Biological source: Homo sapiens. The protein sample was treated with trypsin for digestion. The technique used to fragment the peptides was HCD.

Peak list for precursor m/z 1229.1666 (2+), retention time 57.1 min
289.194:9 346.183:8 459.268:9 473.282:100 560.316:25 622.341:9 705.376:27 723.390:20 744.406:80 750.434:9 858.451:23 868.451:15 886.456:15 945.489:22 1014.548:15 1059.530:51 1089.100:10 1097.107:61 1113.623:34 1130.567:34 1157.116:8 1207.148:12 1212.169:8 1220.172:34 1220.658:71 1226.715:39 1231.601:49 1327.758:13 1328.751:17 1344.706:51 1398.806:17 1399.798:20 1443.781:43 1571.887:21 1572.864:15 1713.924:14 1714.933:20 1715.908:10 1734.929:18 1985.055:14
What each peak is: 1231.601: y13 | 1113.623: b9 | 1226.715: b10 +L | 1327.758: b11 +T | 1398.806: b12 +A | 1713.924: b15 +NSN | 1985.055: b18 +PSS | 1220.172: prec-18^2 | 1220.658: prec-17^2 | 1328.751: b11 M+1 | 1399.798: b12 M+1 | 1714.933: b15 M+1
First choice: [+43.0058]-KRSRVTDKVLTANSNPSSPSAAK (possible, 60%)